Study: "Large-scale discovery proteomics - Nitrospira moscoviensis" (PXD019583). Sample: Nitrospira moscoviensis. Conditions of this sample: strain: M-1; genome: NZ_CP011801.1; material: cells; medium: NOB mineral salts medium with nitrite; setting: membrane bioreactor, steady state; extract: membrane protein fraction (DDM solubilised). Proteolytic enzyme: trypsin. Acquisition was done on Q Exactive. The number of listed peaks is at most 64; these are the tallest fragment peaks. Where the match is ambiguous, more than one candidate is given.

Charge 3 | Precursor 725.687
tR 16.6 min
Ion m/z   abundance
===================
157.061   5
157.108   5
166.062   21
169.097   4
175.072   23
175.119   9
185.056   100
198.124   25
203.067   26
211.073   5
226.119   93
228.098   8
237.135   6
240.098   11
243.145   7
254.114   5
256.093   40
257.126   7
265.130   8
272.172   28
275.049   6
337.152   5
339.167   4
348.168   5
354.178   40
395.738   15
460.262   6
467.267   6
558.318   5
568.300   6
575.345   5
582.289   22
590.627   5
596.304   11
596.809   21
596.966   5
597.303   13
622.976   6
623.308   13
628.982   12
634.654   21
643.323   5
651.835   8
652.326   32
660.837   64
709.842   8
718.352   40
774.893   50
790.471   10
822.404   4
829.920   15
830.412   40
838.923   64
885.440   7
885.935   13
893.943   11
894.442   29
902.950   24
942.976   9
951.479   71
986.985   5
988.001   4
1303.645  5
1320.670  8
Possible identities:
  DSAPQQLDQGSEESKFRPR - 0.99
Mods: none
Calculated mass: 2174.0352 Da
Matched intensity: 82%
Bond coverage: 14 of 18
Protein's organism: Nitrospira moscoviensis
Residues whose order the peaks leave open: D1-S2, S11-E12, S14-K15, F16-R17
Annotated peaks: 175.12 (y1); 272.17 (y2); 575.35 (y4); 790.47 (y6); 395.74 (y6 2+); 460.26 (y7 2+); 568.30 (y9 2+); 596.81 (y10 2+); 1320.67 (y11); 660.84 (y11 2+); 718.35 (y12 2+); 774.89 (y13 2+); 838.92 (y14 2+); 902.95 (y15 2+); 951.48 (y16 2+); 634.65 (y16 3+); 203.07 (b2); 157.11 (y1-H2O); 558.32 (y4-NH3); 1303.65 (y11-NH3); 651.84 (y11-H2O 2+); 652.33 (y11-NH3 2+); 709.84 (y12-NH3 2+); 829.92 (y14-H2O 2+); 830.41 (y14-NH3 2+); 893.94 (y15-H2O 2+); 894.44 (y15-NH3 2+); 185.06 (b2-H2O); 256.09 (b3-H2O); 175.07 (a2); 169.10 (int(AP)); 198.12 (int(PQ-CO)); 226.12 (int(PQ)); 257.13 (int(QQ)); 354.18 (int(PQQ)); 582.29 (int(PQQLD))